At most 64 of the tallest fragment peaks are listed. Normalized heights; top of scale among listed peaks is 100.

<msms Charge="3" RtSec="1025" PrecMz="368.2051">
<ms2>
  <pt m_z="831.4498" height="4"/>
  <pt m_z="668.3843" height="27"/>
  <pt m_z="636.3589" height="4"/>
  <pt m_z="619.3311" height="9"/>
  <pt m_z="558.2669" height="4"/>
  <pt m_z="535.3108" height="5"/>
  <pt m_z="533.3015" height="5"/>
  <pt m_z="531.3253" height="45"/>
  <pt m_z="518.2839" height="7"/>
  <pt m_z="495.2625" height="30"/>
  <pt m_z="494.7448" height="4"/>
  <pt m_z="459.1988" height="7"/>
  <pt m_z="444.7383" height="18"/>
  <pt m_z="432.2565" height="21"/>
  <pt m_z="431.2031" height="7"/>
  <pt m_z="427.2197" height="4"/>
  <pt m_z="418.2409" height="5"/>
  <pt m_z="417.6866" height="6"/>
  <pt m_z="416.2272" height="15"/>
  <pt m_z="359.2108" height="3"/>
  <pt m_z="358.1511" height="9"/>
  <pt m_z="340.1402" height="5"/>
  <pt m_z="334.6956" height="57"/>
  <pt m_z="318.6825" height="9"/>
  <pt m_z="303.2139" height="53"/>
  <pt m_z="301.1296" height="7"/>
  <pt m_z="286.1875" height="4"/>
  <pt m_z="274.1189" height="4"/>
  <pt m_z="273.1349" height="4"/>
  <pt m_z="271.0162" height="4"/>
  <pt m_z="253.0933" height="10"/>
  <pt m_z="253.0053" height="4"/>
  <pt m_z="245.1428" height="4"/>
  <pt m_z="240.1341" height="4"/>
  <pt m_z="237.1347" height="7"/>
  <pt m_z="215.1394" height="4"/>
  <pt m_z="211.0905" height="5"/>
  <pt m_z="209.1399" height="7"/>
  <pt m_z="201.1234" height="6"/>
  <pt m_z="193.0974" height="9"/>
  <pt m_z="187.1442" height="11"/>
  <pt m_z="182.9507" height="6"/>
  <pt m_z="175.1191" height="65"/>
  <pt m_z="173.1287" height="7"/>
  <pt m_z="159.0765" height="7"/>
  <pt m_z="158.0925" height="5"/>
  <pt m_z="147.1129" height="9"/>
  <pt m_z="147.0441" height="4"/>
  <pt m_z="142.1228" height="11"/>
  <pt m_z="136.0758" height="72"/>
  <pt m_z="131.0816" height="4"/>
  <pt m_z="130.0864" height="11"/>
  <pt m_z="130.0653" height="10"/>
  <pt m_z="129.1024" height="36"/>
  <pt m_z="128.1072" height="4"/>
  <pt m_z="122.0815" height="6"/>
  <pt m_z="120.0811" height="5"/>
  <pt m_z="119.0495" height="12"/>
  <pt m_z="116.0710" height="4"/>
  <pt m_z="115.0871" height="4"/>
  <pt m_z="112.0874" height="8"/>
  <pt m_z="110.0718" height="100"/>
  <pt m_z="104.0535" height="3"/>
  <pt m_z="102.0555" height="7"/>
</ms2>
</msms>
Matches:
- ITGYHVEKR (prob. 99%)
Mods: none
Calculated mass: 1101.5931 Da
Matched intensity: 70%
Bond coverage: 8 of 8
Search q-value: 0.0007
Measured neutral mass: 1101.593 Da
Order taken from the database: none
Marked peaks: 175.1191: y1 +R, 303.2139: y2 +K, 432.2565: y3 +E, 531.3253: y4 +V, 668.3843: y5 +H, 334.6956: y5 2+, 831.4498: y6 +Y, 416.2272: y6 2+, 444.7383: y7 2+ +G, 495.2625: y8 2+ +T, 215.1394: b2 +IT, 158.0925: y1-NH3, 286.1875: y2-NH3, 187.1442: a2, 131.0816: internal TG-CO, 159.0765: internal TG, 209.1399: internal HV-CO, 237.1347: internal HV, 273.1349: internal YH-CO, 301.1296: internal YH, 358.1511: internal GYH, 459.1988: internal TGYH, 102.0555: Imm-E, 110.0718: Imm-H, 112.0874: Imm-R-NH3, 136.0758: Imm-Y

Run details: The sample under study is from Macrostomum lignano. Sample details: strain: DV1. The proteins underwent trypsin digestion. MS instrument: Q Exactive | fragmentation: HCD.